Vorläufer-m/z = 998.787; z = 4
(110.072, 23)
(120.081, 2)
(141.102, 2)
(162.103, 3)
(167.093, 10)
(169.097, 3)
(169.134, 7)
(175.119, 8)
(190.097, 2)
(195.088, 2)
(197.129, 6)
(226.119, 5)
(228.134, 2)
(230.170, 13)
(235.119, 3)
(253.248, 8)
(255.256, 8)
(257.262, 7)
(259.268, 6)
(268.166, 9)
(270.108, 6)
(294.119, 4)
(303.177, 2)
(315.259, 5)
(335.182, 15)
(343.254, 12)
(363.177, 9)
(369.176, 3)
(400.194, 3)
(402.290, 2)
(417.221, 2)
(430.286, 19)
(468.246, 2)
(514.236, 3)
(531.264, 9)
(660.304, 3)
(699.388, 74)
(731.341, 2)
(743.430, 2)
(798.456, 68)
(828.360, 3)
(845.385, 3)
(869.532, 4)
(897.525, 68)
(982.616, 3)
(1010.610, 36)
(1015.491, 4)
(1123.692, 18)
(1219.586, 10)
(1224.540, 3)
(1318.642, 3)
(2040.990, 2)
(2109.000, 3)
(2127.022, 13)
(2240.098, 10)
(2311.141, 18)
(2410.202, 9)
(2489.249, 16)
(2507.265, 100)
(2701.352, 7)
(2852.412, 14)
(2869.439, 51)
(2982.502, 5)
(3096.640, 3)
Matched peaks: no assignments
Likeliest peptide: no reliable match

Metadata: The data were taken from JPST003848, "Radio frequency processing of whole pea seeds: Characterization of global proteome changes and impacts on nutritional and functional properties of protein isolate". The sample was taken from Lathyrus oleraceus subsp. oleraceus. Recorded for this sample: material: seed protein isolate. Digestion was done with trypsin. The instrument used was Q Exactive.